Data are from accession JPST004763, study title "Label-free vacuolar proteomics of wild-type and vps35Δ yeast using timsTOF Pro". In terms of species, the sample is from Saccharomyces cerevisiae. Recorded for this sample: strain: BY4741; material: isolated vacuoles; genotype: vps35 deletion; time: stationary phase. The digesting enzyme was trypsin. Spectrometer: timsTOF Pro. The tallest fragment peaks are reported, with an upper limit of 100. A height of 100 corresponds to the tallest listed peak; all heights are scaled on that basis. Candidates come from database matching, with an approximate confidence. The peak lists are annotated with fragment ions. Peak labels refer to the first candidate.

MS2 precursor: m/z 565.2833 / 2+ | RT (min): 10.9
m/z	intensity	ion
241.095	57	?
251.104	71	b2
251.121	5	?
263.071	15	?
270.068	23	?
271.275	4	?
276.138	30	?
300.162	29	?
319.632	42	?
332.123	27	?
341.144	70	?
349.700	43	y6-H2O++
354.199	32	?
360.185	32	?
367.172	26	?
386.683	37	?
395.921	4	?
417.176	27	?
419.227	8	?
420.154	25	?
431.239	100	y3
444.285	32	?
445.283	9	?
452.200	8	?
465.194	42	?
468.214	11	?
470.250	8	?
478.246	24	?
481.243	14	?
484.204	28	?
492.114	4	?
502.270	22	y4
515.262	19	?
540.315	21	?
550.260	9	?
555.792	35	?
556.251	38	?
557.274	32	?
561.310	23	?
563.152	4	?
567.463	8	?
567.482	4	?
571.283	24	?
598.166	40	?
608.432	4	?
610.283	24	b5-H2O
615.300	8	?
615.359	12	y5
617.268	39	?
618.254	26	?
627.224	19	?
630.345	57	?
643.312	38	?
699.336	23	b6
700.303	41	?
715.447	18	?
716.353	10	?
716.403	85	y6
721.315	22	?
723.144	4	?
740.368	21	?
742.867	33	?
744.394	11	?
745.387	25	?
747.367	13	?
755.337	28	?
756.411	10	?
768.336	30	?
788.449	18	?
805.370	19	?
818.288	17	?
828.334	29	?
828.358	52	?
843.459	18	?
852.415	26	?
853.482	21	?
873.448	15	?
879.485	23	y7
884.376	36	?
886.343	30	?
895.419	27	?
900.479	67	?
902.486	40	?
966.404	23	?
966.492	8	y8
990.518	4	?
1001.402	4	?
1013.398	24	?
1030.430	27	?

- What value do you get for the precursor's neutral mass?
  The m/z less the proton mass (1.00728), all multiplied by 2, is 1128.552 Da.

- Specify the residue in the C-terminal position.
  R, that is, arginine.

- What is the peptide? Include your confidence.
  {"YSYTLAQQR": "99%"}

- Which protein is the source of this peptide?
  Cargo-transport protein YPP1 (YPP1, P46951), residues 497 to 505.